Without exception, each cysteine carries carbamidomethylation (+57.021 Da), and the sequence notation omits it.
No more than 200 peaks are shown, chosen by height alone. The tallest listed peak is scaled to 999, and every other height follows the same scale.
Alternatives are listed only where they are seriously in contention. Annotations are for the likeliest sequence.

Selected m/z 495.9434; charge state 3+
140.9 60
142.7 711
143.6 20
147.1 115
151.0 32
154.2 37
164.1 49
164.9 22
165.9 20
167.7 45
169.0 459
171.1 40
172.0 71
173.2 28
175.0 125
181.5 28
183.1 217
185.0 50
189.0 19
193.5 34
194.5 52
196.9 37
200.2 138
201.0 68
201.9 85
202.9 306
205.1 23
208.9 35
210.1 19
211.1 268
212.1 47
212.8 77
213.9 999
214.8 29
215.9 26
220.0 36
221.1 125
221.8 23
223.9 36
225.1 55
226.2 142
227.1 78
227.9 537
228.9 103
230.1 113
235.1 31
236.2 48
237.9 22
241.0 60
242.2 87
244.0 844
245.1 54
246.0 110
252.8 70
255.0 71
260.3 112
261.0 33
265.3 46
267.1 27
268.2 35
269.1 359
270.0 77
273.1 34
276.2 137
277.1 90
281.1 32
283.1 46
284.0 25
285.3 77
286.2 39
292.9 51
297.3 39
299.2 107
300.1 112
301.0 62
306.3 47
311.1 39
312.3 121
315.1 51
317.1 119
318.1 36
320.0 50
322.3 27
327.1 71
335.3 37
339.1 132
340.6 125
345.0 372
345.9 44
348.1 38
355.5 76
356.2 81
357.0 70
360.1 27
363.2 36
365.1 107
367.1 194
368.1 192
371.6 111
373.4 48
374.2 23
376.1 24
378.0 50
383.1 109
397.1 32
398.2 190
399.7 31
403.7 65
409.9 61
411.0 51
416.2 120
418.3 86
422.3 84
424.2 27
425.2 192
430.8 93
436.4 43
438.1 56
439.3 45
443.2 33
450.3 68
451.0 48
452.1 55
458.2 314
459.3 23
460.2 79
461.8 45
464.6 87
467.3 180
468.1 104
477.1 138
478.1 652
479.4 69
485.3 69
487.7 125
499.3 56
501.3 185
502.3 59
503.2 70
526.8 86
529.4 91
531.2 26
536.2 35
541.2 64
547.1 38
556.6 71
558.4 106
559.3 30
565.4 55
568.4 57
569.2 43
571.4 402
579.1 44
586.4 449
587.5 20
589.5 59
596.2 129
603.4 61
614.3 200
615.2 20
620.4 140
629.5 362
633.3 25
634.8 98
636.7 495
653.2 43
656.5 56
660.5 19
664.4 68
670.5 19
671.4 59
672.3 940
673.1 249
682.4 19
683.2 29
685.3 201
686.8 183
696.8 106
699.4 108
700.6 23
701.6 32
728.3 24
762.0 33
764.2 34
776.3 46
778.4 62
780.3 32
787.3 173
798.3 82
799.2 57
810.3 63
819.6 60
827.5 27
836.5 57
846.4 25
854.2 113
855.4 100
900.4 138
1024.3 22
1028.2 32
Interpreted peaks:
- y1 +K, 147.1
- y2 +P, 244.0
- y4 +TI, 458.2
- y5 +Q, 586.4
- y6 +L, 699.4
- y10++, 571.4
- y11++ +M, 636.7
- y12++ +A, 672.3
- b2 +AA, 142.7
- b3 +A, 213.9
- b4 +M, 345.0
- b5 +A, 416.2
- b8 +NKE, 787.3
- b9 +L, 900.4
- y3-H2O, 339.1
- y4 isotope, 459.3
- y5 isotope, 587.5
- y6 isotope, 700.6
Top hit: AAAMANKELQTIPK - 99%
Theoretical neutral mass: 1484.8021 Da | Precursor error: +4.2 ppm | Explained intensity: 30% | Backbone bonds with an ion: 9 of 13 | Organism: Escherichia coli | Neutral mass: 1484.808 Da

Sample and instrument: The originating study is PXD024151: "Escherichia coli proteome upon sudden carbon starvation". Sample species: Escherichia coli. For digestion, trypsin was used. Spectra were acquired by CID fragmentation; the instrument was LTQ Orbitrap Elite. Expect fragment mass errors of up to 0.5 m/z.